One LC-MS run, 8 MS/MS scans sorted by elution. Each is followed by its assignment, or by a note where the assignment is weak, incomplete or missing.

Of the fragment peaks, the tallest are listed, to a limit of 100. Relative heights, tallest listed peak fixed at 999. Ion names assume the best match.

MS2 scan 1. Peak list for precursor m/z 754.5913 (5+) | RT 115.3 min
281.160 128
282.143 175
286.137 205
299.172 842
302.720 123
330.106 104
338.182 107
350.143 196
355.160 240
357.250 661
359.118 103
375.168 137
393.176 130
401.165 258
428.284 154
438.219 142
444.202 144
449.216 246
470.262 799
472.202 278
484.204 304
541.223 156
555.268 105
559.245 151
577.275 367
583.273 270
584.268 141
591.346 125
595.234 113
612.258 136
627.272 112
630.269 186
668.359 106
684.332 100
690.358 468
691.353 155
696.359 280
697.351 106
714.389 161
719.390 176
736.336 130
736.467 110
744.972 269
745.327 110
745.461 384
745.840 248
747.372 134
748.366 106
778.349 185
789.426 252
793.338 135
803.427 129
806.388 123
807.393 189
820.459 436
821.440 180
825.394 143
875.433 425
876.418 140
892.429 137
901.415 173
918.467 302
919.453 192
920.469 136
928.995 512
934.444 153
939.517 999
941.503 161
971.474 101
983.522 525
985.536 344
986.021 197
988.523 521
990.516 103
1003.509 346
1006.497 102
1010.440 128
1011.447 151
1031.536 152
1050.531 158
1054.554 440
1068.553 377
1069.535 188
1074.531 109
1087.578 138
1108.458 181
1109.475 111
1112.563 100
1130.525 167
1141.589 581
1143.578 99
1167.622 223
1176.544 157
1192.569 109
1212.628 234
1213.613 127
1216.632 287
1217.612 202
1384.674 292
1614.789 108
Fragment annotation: 357.250: y3+, 939.517: y8+, 470.262: y8++, 1068.553: y9+, 1167.622: y10+, 928.995: y16++, 985.536: y17++, 803.427: y21+++, 920.469: y16-NH3++
Peptide matches: {"IM[Oxidation]LPYDPRGQN[Deamidated]GPRNALPDHVQIVEPQEEVLPK via the M+2 peak": "50%", "IM[Oxidation]LPYDPRGQNGPRN[Deamidated]ALPDHVQIVEPQEEVLPK via the M+2 peak": "10%"}

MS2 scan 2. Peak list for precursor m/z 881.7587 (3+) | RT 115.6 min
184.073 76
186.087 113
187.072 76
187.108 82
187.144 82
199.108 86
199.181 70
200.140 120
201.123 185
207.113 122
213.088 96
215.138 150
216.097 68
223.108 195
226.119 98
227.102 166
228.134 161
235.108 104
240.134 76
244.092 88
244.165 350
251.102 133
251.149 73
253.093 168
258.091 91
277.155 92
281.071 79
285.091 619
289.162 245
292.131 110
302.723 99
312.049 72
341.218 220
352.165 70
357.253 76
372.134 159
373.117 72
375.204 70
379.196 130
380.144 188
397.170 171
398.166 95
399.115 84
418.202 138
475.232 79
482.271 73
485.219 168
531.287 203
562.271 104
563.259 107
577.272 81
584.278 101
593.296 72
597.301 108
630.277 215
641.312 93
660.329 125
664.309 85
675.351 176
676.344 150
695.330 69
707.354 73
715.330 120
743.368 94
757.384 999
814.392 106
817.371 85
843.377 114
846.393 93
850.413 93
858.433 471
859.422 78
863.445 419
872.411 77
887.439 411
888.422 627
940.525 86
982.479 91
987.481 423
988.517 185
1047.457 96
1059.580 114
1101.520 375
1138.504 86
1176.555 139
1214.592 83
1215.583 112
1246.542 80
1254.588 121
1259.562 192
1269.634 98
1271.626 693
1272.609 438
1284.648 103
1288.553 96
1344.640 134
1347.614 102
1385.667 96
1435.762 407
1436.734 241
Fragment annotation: 289.162: y2+, 418.202: y3+, 531.287: y4+, 660.329: y5+, 757.384: y6+, 379.196: y6++, 858.433: y7+, 987.481: y8+, 1101.520: y9+, 1214.592: y10+, 1271.626: y11+, 1176.555: y20++, 292.131: b2+, 563.259: b4+, 676.344: b5+, 888.422: b7+, 1259.562: b10+, 630.277: b10++, 715.330: b12++, 1254.588: y11-NH3+, 372.134: int PC[Carbamidomethyl]N, 373.117: int DPC[Carbamidomethyl], 482.271: int N[Deamidated]RIP, 485.219: int PC[Carbamidomethyl]NI
Peptide matches: {"YQN[Deamidated]RIPDPC[Carbamidomethyl]NIGLNETPEIENR": "75%", "YQNRIPDPC[Carbamidomethyl]N[Deamidated]IGLNETPEIENR": "20%"}
Too few site-determining ions to place the modification firmly.

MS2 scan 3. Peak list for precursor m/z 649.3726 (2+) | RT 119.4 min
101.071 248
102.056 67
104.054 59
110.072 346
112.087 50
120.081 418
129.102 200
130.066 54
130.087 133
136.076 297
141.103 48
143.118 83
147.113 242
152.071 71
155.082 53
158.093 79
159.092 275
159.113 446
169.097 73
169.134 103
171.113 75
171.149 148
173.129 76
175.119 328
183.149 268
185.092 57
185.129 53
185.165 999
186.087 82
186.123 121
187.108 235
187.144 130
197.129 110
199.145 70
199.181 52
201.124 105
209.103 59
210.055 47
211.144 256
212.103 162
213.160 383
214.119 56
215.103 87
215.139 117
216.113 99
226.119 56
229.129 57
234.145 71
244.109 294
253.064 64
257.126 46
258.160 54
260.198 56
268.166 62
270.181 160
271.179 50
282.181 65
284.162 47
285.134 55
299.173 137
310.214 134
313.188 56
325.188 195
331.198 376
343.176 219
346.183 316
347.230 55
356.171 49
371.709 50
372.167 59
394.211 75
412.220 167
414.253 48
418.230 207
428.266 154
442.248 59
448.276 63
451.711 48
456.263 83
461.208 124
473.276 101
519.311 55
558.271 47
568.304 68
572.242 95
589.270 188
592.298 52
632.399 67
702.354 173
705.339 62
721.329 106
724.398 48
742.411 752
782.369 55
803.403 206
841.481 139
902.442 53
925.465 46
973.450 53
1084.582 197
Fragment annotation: 147.113: y1+, 234.145: y2+, 331.198: y3+, 418.230: y4+, 742.411: y7+, 371.709: y7++, 841.481: y8+, 1084.582: y10+, 213.160: b2+, 270.181: b3+, 456.263: b4+, 129.102: y1-H2O+, 130.087: y1-NH3+, 313.188: y3-H2O+, 724.398: y7-H2O+, 185.165: a2+, 428.266: a4+, 325.188: int PNL, 343.176: int VGW, 412.220: int PNLS, 442.248: int VGWV, 159.092: Imm-W
Peptide matches: {"IVGWVPNLSPSK via the M+1 peak": "99%"}
Modified residues: none | Bond coverage: 8 of 11

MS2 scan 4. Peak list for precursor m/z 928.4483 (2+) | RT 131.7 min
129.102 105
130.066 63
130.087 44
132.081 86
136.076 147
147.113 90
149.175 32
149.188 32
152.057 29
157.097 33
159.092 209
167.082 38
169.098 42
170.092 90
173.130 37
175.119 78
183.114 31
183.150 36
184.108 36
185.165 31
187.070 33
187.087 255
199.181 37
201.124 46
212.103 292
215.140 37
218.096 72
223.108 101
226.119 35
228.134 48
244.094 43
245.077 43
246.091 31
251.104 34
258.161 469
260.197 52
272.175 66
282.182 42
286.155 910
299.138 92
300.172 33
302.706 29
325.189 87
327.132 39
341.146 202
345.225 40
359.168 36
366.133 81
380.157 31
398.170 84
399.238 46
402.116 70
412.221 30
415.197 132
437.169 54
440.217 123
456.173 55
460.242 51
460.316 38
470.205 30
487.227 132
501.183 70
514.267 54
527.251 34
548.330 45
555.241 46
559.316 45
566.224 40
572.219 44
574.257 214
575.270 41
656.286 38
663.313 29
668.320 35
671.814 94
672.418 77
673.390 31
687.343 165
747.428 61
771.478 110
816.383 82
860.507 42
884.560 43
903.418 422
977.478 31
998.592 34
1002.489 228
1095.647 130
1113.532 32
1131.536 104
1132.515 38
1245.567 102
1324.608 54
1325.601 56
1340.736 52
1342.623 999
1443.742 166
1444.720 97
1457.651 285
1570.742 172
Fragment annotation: 175.119: y1+, 359.168: y3+, 487.227: y5+, 574.257: y6+, 687.343: y7+, 816.383: y8+, 903.418: y9+, 1002.489: y10+, 1131.536: y11+, 1245.567: y12+, 1342.623: y13+, 671.814: y13++, 1457.651: y14+, 1570.742: y15+, 286.155: b2+, 399.238: b3+, 514.267: b4+, 470.205: y5-NH3+, 1324.608: y13-H2O+, 1325.601: y13-NH3+, 258.161: a2+, 173.130: int IS-CO, 183.114: int IS-H2O, 184.108: int PN-CO, 201.124: int IS, 212.103: int PN, 244.094: int NE, 272.175: int WL-CO, 300.172: int WL, 327.132: int DPN, 341.146: int PNE, 415.197: int WLD, 440.217: int LDPN, 456.173: int DPNE, 656.286: int PNEVSE, 159.092: Imm-W
Peptide matches: {"VWLDPNEVSEISGAN[Ammonia-loss]SR": "70%"}

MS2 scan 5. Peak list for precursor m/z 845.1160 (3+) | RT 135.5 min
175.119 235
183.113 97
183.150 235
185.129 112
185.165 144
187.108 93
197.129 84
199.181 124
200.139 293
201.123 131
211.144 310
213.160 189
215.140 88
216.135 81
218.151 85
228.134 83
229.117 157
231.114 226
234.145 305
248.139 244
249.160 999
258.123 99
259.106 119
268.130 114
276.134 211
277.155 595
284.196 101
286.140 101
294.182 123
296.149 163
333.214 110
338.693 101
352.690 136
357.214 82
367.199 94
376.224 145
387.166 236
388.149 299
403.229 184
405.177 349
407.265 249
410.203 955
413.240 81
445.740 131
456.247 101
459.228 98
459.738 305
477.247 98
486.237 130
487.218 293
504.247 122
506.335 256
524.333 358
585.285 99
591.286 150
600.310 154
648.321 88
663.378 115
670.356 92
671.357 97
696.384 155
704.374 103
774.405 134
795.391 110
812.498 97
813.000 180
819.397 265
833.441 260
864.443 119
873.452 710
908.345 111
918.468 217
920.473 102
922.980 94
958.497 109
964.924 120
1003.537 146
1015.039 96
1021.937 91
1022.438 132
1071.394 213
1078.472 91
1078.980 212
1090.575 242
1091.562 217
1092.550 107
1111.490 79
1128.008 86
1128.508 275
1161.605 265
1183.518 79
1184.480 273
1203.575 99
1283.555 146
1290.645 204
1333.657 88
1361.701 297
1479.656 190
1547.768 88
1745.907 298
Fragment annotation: 175.119: y1+, 524.333: y4+, 696.384: y6+, 833.441: y7+, 1003.537: y9+, 1090.575: y10+, 1161.605: y11+, 1290.645: y12+, 1361.701: y13+, 1547.768: y15+, 774.405: y15++, 1745.907: y17+, 873.452: y17++, 922.980: y18++, 958.497: y19++, 1015.039: y20++, 276.134: b2+, 405.177: b3+, 504.247: b4+, 864.443: y17-H2O++, 258.123: b2-H2O+, 259.106: b2-NH3+, 387.166: b3-H2O+, 388.149: b3-NH3+, 486.237: b4-H2O+, 487.218: b4-NH3+, 600.310: b5-NH3+, 670.356: b6-H2O+, 248.139: a2+, 268.130: int PTS-H2O, 284.196: int VIA, 286.140: int PTS, 413.240: int EVIA, 456.247: int PTSVA, 585.285: int PTSVAE, 671.357: b6-H2O+ iso1
Peptide matches: {"QFEVIAVPTSVAEASGIHGDHLVR via the M+1 peak": "99%"}
Modified residues: none | Bond coverage: 16 of 23

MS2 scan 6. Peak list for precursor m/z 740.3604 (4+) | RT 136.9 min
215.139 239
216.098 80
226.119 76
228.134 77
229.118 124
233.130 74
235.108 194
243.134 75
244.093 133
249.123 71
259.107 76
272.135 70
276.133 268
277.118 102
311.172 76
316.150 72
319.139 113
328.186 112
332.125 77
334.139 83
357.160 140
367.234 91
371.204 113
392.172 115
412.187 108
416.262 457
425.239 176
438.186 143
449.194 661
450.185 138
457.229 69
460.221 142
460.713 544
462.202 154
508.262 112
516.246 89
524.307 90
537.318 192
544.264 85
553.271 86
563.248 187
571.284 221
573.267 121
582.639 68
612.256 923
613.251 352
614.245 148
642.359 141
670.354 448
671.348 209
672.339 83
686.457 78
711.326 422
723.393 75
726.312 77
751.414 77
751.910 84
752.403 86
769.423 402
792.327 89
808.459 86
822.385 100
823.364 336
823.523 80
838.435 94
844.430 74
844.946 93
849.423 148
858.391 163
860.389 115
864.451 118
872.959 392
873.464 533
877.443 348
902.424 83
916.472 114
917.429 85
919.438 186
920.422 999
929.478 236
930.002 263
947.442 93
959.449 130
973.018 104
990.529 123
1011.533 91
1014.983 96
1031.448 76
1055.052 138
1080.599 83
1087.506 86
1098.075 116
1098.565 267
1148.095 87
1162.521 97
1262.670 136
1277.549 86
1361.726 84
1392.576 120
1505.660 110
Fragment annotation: 371.204: y3+, 508.262: y4+, 947.442: y7+, 1162.521: y9+, 1277.549: y10+, 1392.576: y11+, 1505.660: y12+, 860.389: y14++, 1014.983: y17++, 272.135: b2+, 571.284: b5+, 670.354: b6+, 769.423: b7+, 392.172: y6-NH3++, 1031.448: y8-NH3+, 553.271: b5-H2O+, 751.414: b7-H2O+, 752.403: b7-NH3+, 642.359: a6+
Peptide matches: {"RDPTTVVC[Carbamidomethyl]PVIDVIDDNTFEYHHSK via the M+1 peak": "90%"}
Modified residues: carbamidomethylation on C8 | Bond coverage: 13 of 24

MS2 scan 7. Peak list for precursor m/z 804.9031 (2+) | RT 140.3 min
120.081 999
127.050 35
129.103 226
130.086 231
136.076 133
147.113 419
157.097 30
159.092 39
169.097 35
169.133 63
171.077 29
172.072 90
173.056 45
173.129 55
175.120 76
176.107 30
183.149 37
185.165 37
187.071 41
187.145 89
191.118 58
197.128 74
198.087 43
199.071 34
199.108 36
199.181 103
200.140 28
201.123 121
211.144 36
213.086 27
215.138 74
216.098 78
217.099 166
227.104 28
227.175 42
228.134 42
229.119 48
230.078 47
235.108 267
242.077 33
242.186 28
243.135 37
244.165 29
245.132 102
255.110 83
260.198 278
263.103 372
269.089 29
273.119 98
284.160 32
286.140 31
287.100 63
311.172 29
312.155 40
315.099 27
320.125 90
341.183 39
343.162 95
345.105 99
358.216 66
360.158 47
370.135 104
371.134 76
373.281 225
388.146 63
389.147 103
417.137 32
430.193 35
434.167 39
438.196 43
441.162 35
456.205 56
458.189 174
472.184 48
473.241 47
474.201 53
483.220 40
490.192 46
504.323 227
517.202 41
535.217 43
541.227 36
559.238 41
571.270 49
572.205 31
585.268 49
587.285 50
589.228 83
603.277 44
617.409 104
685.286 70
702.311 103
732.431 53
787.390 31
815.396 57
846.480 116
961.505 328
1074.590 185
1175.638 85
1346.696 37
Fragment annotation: none made
Peptide matches: unknown

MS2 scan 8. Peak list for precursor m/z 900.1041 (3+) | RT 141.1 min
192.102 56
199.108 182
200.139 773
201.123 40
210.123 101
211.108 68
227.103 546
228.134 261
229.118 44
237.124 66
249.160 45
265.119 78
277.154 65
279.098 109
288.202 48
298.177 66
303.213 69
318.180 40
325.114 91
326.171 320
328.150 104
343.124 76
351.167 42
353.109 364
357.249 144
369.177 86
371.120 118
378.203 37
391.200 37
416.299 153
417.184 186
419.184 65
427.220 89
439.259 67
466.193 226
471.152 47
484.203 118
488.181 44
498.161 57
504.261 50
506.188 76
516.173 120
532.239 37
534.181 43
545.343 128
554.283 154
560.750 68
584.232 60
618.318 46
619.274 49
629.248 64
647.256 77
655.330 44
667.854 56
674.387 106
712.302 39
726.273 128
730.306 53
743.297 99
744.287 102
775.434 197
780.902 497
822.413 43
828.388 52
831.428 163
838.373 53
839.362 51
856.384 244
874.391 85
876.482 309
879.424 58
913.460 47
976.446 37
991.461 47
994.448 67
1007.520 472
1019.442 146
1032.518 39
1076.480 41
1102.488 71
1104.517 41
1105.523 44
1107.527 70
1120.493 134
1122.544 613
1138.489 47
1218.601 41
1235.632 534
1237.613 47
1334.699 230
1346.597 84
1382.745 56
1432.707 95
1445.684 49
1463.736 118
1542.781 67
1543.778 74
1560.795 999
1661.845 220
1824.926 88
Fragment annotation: 303.213: y2+, 416.299: y3+, 545.343: y4+, 674.387: y5+, 775.434: y6+, 876.482: y7+, 1007.520: y8+, 504.261: y8++, 1122.544: y9+, 1235.632: y10+, 618.318: y10++, 1334.699: y11+, 667.854: y11++, 1463.736: y12+, 1560.795: y13+, 780.902: y13++, 1661.845: y14+, 831.428: y14++, 1824.926: y15+, 228.134: b2+, 391.200: b3+, 874.391: b8+, 1138.489: b10+, 1105.523: y9-NH3+, 1218.601: y10-NH3+, 1542.781: y13-H2O+, 1543.778: y13-NH3+, 822.413: y14-H2O++, 210.123: b2-H2O+, 211.108: b2-NH3+, 743.297: b7-H2O+, 744.287: b7-NH3+, 856.384: b8-H2O+, 1019.442: b9-H2O+, 1120.493: b10-H2O+, 1346.597: b12-H2O+, 200.139: a2+, 199.108: int TP, 201.123: int EV-CO, 227.103: int PE, 229.118: int EV, 237.124: int YT-CO, 249.160: int LY-CO, 265.119: int YT, 277.154: int LY, 326.171: int PEV, 328.150: int TPE, 371.120: int D[Dehydrated]DGT, 378.203: int TLY, 427.220: int TPEV, 554.283: int PEVLD
Peptide matches: {"QVYD[Dehydrated]DGTLYTPEVLDMTTEELRK": "40%", "QVYDD[Dehydrated]GTLYTPEVLDMTTEELRK": "40%", "QVYDDGT[Dehydrated]LYTPEVLDMTTEELRK": "10%"}
Too few site-determining ions to place the modification firmly.

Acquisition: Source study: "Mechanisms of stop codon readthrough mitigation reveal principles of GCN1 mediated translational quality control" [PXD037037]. Species in the dataset: Caenorhabditis elegans and Homo sapiens. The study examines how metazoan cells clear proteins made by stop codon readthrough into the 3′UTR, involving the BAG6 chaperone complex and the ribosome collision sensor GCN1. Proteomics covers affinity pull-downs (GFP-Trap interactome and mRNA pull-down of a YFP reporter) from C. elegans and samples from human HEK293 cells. Proteins were cut into peptides with trypsin. Note that the data were acquired on Q Exactive HF with HCD fragmentation.